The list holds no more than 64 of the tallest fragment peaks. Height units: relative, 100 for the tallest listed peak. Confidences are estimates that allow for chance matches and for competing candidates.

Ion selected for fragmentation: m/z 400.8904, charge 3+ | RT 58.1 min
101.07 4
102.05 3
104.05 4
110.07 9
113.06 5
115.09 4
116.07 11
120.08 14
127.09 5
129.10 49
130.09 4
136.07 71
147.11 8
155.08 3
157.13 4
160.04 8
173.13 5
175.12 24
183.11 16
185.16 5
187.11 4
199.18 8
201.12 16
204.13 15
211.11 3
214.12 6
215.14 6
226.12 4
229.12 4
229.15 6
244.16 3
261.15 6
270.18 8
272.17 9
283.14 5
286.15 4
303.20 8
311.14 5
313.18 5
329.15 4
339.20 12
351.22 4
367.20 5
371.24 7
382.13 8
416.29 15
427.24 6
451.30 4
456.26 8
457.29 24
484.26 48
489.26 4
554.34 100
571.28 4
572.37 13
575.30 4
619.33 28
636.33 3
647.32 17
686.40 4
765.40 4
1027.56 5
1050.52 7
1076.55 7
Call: TVTALVGPNGSGK (very likely)
PTMs: none | Monoisotopic mass: 1199.6510 Da | Bonds covered: 3 of 12 | Residues the ladder does not order: T1-V2, T3-S11
Annotated peaks: 129.10: y(1)-18, 183.11: b(2)-18, 201.12: b(2), 204.13: y(2), 147.11: y(1), 173.13: a(2), 130.09: y(1)-17, 187.11: y(2)-17

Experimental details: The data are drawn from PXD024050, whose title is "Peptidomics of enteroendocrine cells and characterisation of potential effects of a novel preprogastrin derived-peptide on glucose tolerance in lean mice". Species of origin: Mus musculus. The peptides under study were measured in the absence of a protease digestion step. Source instrument: Q Exactive.